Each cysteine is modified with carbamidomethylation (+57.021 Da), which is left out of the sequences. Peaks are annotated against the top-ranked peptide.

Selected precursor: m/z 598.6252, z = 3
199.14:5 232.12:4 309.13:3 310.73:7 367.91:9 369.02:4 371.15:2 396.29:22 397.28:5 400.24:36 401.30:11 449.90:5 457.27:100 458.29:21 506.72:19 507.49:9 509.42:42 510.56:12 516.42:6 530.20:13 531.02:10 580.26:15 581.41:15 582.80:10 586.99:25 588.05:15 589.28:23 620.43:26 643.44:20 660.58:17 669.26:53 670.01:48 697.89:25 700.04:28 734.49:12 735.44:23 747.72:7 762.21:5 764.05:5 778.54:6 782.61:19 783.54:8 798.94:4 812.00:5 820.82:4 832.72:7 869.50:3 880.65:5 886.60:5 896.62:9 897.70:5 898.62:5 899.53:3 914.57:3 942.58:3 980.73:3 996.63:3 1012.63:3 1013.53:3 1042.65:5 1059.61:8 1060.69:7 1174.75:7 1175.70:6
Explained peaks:
232.12: y2
400.24: y4
457.27: y5
620.43: y6
310.73: y6²⁺
735.44: y7
449.90: y8²⁺
1012.63: y9
506.72: y9²⁺
643.44: y11²⁺
700.04: y12²⁺
764.05: y13²⁺
396.29: b4
509.42: b5
896.62: b8
1059.61: b9
530.20: b9²⁺
1174.75: b10
669.26: b11²⁺
697.89: b12²⁺
660.58: b11-H2O²⁺
397.28: b4 iso1
401.30: y4 iso1
458.29: y5 iso1
510.56: b5 iso1
897.70: b8 iso1
1175.70: b10 iso1
Proposed sequence: GPLQLSWNYN(+0.98)YGPAGR - 0.50 or GPIQLSWNYN(+0.98)YGPAGR - 0.50
Observed mass: 1792.854 Da

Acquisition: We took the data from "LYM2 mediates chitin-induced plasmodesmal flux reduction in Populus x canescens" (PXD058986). In terms of species, the sample is from Populus tremula x Populus alba. Experimental condition: strain: INRA 717-1B4; material: leaf; extract: chitin bead affinity pull-down, SDS-PAGE gel slice in-gel tryptic digest. Protein cleavage by trypsin. The peptides were measured on LTQ Orbitrap Velos. Low-resolution MS/MS; allow 0.5 m/z on fragment masses.